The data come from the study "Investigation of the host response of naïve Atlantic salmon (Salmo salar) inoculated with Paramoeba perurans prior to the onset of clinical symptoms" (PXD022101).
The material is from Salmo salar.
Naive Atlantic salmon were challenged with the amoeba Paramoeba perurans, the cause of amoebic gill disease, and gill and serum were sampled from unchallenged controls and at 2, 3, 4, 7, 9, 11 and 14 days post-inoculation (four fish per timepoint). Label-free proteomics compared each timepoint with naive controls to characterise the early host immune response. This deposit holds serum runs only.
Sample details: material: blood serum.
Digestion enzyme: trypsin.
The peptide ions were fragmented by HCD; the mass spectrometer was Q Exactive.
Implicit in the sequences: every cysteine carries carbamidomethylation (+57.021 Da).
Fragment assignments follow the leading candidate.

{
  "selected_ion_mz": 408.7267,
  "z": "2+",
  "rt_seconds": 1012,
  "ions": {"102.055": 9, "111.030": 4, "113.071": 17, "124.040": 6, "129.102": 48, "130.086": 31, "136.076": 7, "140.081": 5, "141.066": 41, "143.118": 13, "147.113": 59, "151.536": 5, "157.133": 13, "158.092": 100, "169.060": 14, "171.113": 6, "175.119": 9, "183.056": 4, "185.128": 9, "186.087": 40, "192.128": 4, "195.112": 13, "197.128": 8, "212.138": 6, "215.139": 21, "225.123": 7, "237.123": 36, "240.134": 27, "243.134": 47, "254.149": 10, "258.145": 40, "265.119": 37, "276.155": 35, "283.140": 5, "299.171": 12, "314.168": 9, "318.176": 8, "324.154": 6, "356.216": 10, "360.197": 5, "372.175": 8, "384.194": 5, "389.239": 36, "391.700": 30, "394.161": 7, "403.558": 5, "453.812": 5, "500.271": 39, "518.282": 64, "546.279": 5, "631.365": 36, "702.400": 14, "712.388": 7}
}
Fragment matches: 102.055 [imm E] | 129.102 [y1-H2O] | 130.086 [y1-NH3] | 147.113 [y1] | 157.133 [int AI-CO] | 158.092 [a2] | 169.060 [b2-NH3] | 185.128 [int AI] | 186.087 [b2] | 215.139 [int IE-CO] | 225.123 [int IE-H2O] | 243.134 [int IE] | 258.145 [y2-H2O] | 276.155 [y2] | 299.171 [b3] | 314.168 [int AIE] | 356.216 [int IEL] | 372.175 [int ELE] | 389.239 [y3] | 500.271 [y4-H2O] | 518.282 [y4] | 631.365 [y5] | 702.400 [y6]
Suggested sequence: NAIELEK
Probability: 0.99
Modified residues: none; Elemental formula: C35H61N9O13; Precursor mass error: -0.0 ppm; Share of listed intensity explained: 67%; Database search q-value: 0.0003; Protein: C3/C5 convertase (LOC106563698, A0A1S3L2E5); Protein positions: 449-455; Precursor neutral mass: 815.439 Da; Residues the ladder does not order: none